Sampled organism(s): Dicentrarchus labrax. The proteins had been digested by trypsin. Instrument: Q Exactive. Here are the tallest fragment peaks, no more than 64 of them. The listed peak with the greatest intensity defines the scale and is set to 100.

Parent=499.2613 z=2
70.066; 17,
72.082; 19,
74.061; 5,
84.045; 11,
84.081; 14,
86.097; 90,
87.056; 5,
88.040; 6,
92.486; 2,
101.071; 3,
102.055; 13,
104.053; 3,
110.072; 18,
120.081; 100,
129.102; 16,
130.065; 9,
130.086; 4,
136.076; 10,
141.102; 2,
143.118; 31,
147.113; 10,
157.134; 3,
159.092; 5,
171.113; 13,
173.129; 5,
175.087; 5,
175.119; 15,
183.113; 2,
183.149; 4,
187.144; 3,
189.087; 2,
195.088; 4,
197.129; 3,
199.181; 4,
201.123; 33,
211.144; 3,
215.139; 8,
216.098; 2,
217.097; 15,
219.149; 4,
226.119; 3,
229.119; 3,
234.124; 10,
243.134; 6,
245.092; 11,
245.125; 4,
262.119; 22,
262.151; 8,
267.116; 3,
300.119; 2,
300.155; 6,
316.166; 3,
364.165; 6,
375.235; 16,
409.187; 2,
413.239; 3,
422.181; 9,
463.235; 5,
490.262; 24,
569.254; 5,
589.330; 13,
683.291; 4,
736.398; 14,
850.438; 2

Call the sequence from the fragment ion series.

The precursor at m/z 499.2613, charge 2+, has a neutral mass of 996.508 Da.

y-ion series, C-terminus onward, starting at 19.018 (water plus a proton):
y1 175.119: +156.101 = R
y2 262.151: +87.032 = S
y3 375.235: +113.084 = L/I
y4 490.262: +115.027 = D
y5 589.330: +99.068 = V
y6 736.398: +147.068 = F
y7 850.438: +114.040 = N
The last y ion falls 147.08 short of MH+, which corresponds to F

b ladder, read from the N-terminal end, beginning with a proton (1.007):
b2 262.119: +261.112 = a gap that may be F + N (this step gives no order)
b3 409.187: +147.068 = F

Match: FNFVDLSR, calculated mass 996.503 Da. The ladders do not distinguish L from I.

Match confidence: very strong, 99%
Marked peaks:
- immonium V, 72.08
- immonium L/I, 86.10
- immonium N, 87.06
- immonium D, 88.04
- immonium F, 120.08
- int. LS-CO, 173.13
- y1, 175.12
- int. LS-H2O, 183.11
- int. LS, 201.12
- int. DL, 229.12
- a2, 234.12
- b2-NH3, 245.09
- y2-NH3, 245.13
- b2, 262.12
- y2, 262.15
- y3, 375.24
- b3, 409.19
- y4, 490.26
- y5, 589.33
- y6, 736.40
- y7, 850.44